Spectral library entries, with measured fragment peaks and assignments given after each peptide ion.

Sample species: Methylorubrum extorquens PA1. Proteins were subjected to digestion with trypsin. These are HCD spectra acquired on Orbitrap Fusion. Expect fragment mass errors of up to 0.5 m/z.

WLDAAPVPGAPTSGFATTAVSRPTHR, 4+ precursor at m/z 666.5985
155.1;17
159.1;9 (Imm-W)
171.0;8
199.1;7
226.2;14
272.1;7 (a2)
300.2;9 (b2)
444.2;9
448.1;7
540.3;6 (b5-NH3)
556.9;18
563.0;48 (y16^3)
599.1;10 (y11^2)
631.9;20
638.0;82 (y19^3)
640.2;7
648.7;7
654.4;8 (b6)
657.2;8
658.1;11
660.6;9
701.3;22 (y13^2)
735.9;6
744.5;34 (y14^2)
745.6;9
753.4;11 (y6 or b7)
795.1;19 (y15^2)
796.1;6
800.0;8
800.7;9
821.3;6
834.6;11 (y16-H2O^2 or y7-H2O)
843.8;100 (y16^2)
844.9;14
907.7;20 (y18^2)
908.7;14
946.9;6
947.8;7
956.3;38 (y19^2 or b20^2)
1013.7;6
P(correct): 0.99

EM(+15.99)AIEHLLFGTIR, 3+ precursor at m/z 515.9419
120.2;30 (Imm-F)
157.2;20 (y1-H2O)
167.1;28
175.1;22 (y1)
195.1;47 (y3^2)
259.1;40 (b2-H2O)
267.3;21
330.1;18 (b3-H2O)
362.1;14
375.2;14
380.1;28
397.6;14
416.6;17
446.2;57 (y4)
451.3;14
452.7;14
453.7;27
476.2;20
478.9;44 (y8^2)
481.6;20
487.6;17
488.5;13
490.3;24
491.4;16
503.6;15
504.4;20
505.1;16
507.1;13
509.4;17
510.0;47 (prec-H2O^3)
510.7;45
543.1;24
593.4;100 (y5)
594.5;26 (y5 isotope)
599.9;18 (y10^2)
635.5;53 (y11^2)
706.5;57 (y6)
707.5;16 (y6 isotope)
709.3;16 (b6-H2O or y12^2)
819.5;36 (y7)
P(correct): 0.99

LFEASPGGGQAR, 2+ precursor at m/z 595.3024
113.2;11
120.2;19 (Imm-F)
161.1;12
189.1;8
233.1;48 (a2)
234.2;20
261.2;34 (b2)
262.1;12
277.0;11
284.0;9
322.1;22
348.1;11
392.4;8
437.2;8
460.3;9
461.2;9
488.1;10
492.8;20
501.8;7
503.2;10
534.5;8
545.5;8
569.1;10
577.9;13
586.9;13
604.5;33
605.7;8
642.4;100 (y7)
643.4;30 (y7 isotope)
644.7;10
703.4;24
713.6;8
729.4;31 (y8)
730.6;21
800.5;22 (y9)
801.4;9 (y9 isotope)
873.7;10
915.7;8
929.6;12 (y10)
930.6;18
P(correct): 0.99

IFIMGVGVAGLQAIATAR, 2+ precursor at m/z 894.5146
175.1;21 (y1)
226.0;25
233.1;21 (a2)
261.1;64 (b2)
373.2;19
374.1;45 (b3)
397.4;17
439.8;18
534.2;23 (a5)
548.2;29
617.5;26
661.6;23 (b6)
686.5;18
687.4;17
736.1;17
759.6;18
827.8;27
843.7;26 (y8)
845.5;19
857.0;34
869.1;20
876.2;22
877.0;18
885.3;24
886.0;30
887.6;43
900.6;76 (y9)
906.2;20
936.1;17
970.6;19
971.6;100 (y10)
998.8;38
1042.6;19
1078.2;43
1127.7;94 (y12)
1128.7;30 (y12 isotope)
1191.8;36
1226.7;17 (y13)
1283.8;25 (y14)
1507.0;19
P(correct): 0.99